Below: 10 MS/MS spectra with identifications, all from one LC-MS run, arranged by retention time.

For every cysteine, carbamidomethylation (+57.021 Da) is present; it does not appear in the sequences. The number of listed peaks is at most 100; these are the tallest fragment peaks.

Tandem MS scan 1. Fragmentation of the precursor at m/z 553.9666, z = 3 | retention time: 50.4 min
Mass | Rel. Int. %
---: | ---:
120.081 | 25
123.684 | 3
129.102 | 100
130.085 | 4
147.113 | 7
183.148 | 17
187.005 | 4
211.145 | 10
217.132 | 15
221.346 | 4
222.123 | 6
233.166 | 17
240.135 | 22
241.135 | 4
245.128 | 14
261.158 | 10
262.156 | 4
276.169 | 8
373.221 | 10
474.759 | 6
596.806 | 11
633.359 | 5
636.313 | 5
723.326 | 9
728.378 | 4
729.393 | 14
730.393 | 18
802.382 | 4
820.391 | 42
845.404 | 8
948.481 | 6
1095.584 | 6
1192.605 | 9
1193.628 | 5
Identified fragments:
* 147.113 = y1
* 261.158 = y3
* 636.313 = y7
* 820.391 = y9
* 948.481 = y10
* 1192.605 = y12
* 596.806 = y12^2
* 129.102 = y1-H2O
* 130.085 = y1-NH3
* 802.382 = y9-H2O
* 240.135 = b2-H2O
* 373.221 = PFK internal
* 120.081 = immonium F
Proposed peptide: EKPLPFKPSGNGFGGK
Est. probability: 90%
Lower-ranked matches: none found

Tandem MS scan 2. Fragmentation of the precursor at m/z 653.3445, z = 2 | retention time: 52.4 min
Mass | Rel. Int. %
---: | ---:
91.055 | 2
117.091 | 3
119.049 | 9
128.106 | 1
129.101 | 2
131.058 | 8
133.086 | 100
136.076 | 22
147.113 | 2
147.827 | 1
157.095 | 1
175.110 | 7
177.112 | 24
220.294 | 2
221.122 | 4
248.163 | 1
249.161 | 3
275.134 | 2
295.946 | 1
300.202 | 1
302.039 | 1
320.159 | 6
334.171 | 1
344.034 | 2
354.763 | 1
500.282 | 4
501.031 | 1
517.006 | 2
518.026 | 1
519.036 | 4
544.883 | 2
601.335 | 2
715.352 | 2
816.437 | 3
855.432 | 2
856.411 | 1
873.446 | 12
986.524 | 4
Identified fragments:
* 500.282 = y4
* 601.335 = y5
* 816.437 = y7
* 873.446 = y8
* 986.524 = y9
* 157.095 = b2
* 320.159 = b3
* 855.432 = y8-H2O
* 856.411 = y8-NH3
* 129.101 = a2
* 136.076 = immonium Y
Proposed peptide: VGYLGTNTPIDR
Est. probability: 99%
Lower-ranked matches: none found

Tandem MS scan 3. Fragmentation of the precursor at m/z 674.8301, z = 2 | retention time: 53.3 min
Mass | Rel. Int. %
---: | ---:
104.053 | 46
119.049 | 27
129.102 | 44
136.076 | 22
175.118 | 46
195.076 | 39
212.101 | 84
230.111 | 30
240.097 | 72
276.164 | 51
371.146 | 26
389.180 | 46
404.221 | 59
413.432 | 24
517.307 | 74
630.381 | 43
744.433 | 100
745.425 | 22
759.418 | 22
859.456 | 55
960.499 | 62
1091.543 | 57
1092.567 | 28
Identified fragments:
* 175.118 = y1
* 276.164 = y2
* 404.221 = y3
* 517.307 = y4
* 630.381 = y5
* 744.433 = y6
* 859.456 = y7
* 960.499 = y8
* 1091.543 = y9
* 240.097 = b2-H2O
* 230.111 = a2
* 104.053 = immonium M
Proposed peptide: QEMTDNLLQTR
Est. probability: 99%
Lower-ranked matches: none found

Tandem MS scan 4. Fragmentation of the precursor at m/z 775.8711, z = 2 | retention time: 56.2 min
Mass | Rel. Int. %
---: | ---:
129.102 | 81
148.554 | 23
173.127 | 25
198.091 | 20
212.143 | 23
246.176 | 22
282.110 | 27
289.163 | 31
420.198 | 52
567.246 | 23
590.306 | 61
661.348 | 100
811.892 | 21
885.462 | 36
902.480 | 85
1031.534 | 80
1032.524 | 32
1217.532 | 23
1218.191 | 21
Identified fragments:
* 289.163 = y3
* 420.198 = y4
* 590.306 = y6
* 661.348 = y7
* 902.480 = y9
* 1031.534 = y10
* 885.462 = y9-NH3
Proposed peptide: EDM(+15.99)KEQLAGLMGGR
Est. probability: 90%
Lower-ranked matches: none found

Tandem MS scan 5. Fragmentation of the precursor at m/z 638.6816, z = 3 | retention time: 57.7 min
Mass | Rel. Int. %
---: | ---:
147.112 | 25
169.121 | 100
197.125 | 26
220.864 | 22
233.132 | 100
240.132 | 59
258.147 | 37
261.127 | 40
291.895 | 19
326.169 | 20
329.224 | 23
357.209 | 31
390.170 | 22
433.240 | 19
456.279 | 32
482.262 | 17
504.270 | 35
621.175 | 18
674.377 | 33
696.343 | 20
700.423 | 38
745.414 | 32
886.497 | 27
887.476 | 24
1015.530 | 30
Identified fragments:
* 147.112 = y1
* 433.240 = y4
* 504.270 = y5
* 674.377 = y7
* 745.414 = y8
* 258.147 = b3
* 357.209 = b4
* 456.279 = b5
* 240.132 = b3-H2O
Proposed peptide: VSAVVGPATSGATAAAVANATK
Est. probability: 90%
Lower-ranked matches: none found

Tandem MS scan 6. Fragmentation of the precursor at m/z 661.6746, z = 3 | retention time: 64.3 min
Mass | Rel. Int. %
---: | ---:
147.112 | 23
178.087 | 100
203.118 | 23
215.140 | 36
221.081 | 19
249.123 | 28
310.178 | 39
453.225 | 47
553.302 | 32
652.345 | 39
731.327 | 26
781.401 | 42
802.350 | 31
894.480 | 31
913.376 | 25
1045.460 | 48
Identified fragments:
* 147.112 = y1
* 310.178 = y2
* 553.302 = y5
* 781.401 = y7
* 894.480 = y8
* 215.140 = a2
Proposed peptide: ELTYQPNGSVIEVSGVYK
Est. probability: 90%
Lower-ranked matches: none found

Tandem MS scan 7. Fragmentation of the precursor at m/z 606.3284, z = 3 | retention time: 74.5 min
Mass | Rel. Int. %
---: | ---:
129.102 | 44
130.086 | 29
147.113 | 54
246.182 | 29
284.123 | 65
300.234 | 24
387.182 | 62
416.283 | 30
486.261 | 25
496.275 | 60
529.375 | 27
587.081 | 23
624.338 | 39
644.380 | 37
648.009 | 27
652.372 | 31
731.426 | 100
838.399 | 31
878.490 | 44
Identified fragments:
* 147.113 = y1
* 246.182 = y2
* 416.283 = y4
* 529.375 = y5
* 731.426 = y7
* 878.490 = y8
* 496.275 = b5
* 652.372 = b7
* 129.102 = y1-H2O
* 130.086 = y1-NH3
* 284.123 = PGE internal
Proposed peptide: VPGEIVGADTFSDIAVVK
Est. probability: 90%
Lower-ranked matches: none found

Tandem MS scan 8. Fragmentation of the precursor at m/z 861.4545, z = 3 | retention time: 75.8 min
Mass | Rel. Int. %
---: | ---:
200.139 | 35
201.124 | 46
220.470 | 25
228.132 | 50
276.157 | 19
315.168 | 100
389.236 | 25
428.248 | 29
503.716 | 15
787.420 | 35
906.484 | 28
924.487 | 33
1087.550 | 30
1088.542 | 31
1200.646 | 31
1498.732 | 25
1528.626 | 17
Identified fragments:
* 276.157 = y2
* 389.236 = y3
* 787.420 = y7
* 924.487 = y8
* 1087.550 = y9
* 1200.646 = y10
* 906.484 = y16^2
* 201.124 = b2
* 315.168 = b3
* 428.248 = b4
* 1088.542 = b20-H2O^2
* 200.139 = IN-CO internal
* 228.132 = IN internal
Proposed peptide: SINLLETPTDGQILYHGQNVLEK
Est. probability: 90%
Lower-ranked matches: none found

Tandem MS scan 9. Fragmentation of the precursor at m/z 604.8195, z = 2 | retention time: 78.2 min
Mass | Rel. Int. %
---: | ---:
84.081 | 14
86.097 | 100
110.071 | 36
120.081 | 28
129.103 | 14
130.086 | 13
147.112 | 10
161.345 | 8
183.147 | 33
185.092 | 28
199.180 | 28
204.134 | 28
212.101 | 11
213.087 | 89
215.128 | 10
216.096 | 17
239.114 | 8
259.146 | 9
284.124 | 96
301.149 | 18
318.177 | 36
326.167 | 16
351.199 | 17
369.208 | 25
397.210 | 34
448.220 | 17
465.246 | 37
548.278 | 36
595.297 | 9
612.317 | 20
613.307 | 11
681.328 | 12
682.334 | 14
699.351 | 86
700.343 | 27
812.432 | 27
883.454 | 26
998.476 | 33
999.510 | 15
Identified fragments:
* 147.112 = y1
* 204.134 = y2
* 318.177 = y3
* 465.246 = y4
* 612.317 = y5
* 699.351 = y6
* 812.432 = y7
* 883.454 = y8
* 998.476 = y9
* 548.278 = y10^2
* 326.167 = b3
* 397.210 = b4
* 129.103 = y1-H2O
* 130.086 = y1-NH3
* 301.149 = y3-NH3
* 448.220 = y4-NH3
* 595.297 = y5-NH3
* 681.328 = y6-H2O
* 183.147 = a2
* 185.092 = PD-CO internal
* 213.087 = PD internal
* 284.124 = PDA internal
* 84.081 = immonium K-NH3
* 86.097 = immonium L/I
* 120.081 = immonium F
Proposed peptide: LPDALSFFNGK
Est. probability: 99%
Lower-ranked matches: none found

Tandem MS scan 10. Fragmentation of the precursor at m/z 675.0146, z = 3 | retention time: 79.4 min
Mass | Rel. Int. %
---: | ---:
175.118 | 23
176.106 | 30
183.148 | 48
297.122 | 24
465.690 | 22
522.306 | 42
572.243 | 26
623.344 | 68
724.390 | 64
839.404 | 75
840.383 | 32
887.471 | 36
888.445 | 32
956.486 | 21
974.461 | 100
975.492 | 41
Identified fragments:
* 175.118 = y1
* 522.306 = y4
* 623.344 = y5
* 724.390 = y6
* 887.471 = y7
* 572.243 = b5
* 839.404 = b8
* 956.486 = y8-H2O
Proposed peptide: FTADHPGLPISYTTSFLR
Est. probability: 90%
Lower-ranked matches: none found

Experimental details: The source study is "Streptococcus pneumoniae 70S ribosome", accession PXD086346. Material from Streptococcus pneumoniae TIGR4 was analysed. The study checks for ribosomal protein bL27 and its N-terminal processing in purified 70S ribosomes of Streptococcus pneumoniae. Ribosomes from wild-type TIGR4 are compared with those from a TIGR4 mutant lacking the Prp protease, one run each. Conditions of this sample: strain: TIGR4; material: purified 70S ribosome; genotype: wild type; extract: in-gel trypsin digest, three gel slices. Proteolysis was carried out with trypsin. Which instrument? Q Exactive HF.